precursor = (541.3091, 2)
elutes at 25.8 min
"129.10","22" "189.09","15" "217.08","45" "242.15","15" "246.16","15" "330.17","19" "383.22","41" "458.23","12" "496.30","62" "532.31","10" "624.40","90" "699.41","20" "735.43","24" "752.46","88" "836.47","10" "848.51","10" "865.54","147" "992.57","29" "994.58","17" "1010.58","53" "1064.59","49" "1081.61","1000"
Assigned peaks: 246.16 y(2) +RA; 383.22 y(3) +H; 496.30 y(4) +I; 624.40 y(5) +K; 752.46 y(6) +Q; 865.54 y(7) +L; 994.58 y(8) +E; 217.08 b(2) +SE; 330.17 b(3) +L; 458.23 b(4) +Q; 699.41 b(6) +KI; 836.47 b(7) +H; 992.57 b(8) +R; 735.43 y(6)-NH3; 848.51 y(7)-NH3; 189.09 a(2); 532.31 parent-H2O 2+; 1081.61 parent
Interpretation: SELQKIHRA
How sure: high, 99%
PTMs: none | Chemical formula: C46H80N16O14 | Calculated mass: 1080.6040 Da | Matched intensity: 92% | Backbone bonds with an ion: 8 of 8 | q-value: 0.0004

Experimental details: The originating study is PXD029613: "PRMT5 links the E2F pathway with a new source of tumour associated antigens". The sample was sourced from Homo sapiens. Sample details: strain: HCT116; material: colon cancer cells. Peptides analyzed as is, no protease digest. Measurements were performed with Orbitrap Fusion Lumos as the instrument.